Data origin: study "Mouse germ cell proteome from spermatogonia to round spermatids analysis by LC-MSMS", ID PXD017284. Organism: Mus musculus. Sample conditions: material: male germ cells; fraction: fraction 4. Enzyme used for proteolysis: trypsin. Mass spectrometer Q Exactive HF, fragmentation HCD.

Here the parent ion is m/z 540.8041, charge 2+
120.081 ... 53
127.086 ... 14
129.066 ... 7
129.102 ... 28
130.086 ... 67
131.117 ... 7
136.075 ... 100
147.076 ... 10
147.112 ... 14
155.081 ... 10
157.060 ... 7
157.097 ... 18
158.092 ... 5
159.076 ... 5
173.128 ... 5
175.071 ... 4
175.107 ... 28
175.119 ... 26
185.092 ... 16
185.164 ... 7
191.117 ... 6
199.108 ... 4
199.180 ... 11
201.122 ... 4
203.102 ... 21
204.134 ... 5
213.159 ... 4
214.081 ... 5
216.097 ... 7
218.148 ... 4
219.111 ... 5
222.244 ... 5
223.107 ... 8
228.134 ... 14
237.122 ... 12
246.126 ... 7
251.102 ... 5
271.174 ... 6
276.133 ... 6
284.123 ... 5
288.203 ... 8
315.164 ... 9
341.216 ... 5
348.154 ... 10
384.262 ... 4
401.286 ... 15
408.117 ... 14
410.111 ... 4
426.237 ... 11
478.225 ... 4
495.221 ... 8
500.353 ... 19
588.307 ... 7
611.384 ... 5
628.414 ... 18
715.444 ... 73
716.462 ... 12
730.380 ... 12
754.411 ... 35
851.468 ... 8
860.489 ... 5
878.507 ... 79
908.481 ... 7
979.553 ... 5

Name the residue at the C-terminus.
It is arginine (R).

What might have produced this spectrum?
{"TTYSQVLLR": "high"}

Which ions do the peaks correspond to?
ion	m/z
immonium Y	136.075
y1-NH3+	158.092
a2+	175.107
y1+	175.119
b2-H2O+	185.092
int VL-CO	185.164
b2+	203.102
int VL	213.159
int SQ	216.097
int YS-CO	223.107
int QV	228.134
int YS	251.102
y2-NH3+	271.174
y2+	288.203
int SQV	315.164
int QVL	341.216
b3-H2O+	348.154
y3-NH3+	384.262
y3+	401.286
int YSQV	478.225
y4+	500.353
y5-NH3+	611.384
y5+	628.414
y6+	715.444
y7-H2O+	860.489
y7+	878.507
y8+	979.553

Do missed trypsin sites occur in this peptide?
It has none.

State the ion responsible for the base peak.
m/z 136.075 corresponds to immonium Y, i.e. the immonium ion of tyrosine.

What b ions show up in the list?
b2.

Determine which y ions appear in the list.
y1, y2, y3, y4, y5, y6, y7 and y8.